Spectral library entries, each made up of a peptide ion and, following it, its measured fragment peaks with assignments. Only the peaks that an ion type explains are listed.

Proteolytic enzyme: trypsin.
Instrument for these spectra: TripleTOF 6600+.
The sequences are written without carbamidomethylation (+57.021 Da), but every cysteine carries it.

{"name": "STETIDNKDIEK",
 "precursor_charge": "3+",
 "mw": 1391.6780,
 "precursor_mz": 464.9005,
 "masses": [102.054,161.092,171.075,189.088,213.085,231.096,258.142,276.158,300.120,373.708,389.238,419.176,431.219,458.897,504.262,861.425,974.508,1075.561,1186.597,1204.605,1305.656],
 "heights": [0.05,0.23,0.09,0.26,0.04,0.04,0.05,0.04,0.09,0.10,0.07,0.04,0.05,0.34,0.05,0.16,0.09,0.19,0.27,1.00,0.14],
 "assignment": ["E immonium","a(2)","b(2)-H2O","b(2)","int TE-H2O","int TE","y(2)-H2O","y(2)","b(3)-H2O","y(6) 2+","y(3)","b(4)","y(7) 2+","precursor-H2O 3+","y(4)","y(7)","y(8)","y(9)","y(10)-H2O","y(10)","y(11)"]}
Probability: 0.99

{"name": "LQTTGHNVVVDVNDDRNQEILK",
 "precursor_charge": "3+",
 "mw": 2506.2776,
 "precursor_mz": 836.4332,
 "masses": [147.112,242.147,483.256,501.268,638.317,672.362,756.047,830.415,830.763,878.459,1003.487,1032.533,1068.007,1083.058,1124.551,1133.567,1164.621,1492.719,2507.281],
 "heights": [0.05,0.11,0.07,0.05,0.05,0.08,0.08,0.08,0.13,0.08,0.05,0.13,0.08,0.11,0.16,0.11,0.05,0.02,1.00],
 "assignment": ["y(1)","b(2)","b(5)-H2O","b(5)","b(6)","y(11) 2+","y(20) 3+","precursor-H2O 3+","precursor-NH3 3+","y(15) 2+","b(18) 2+","y(18) 2+","b(19) 2+","y(19) 2+","b(20) 2+","y(20) 2+","b(11)","b(14)","precursor"]}
Probability: 0.99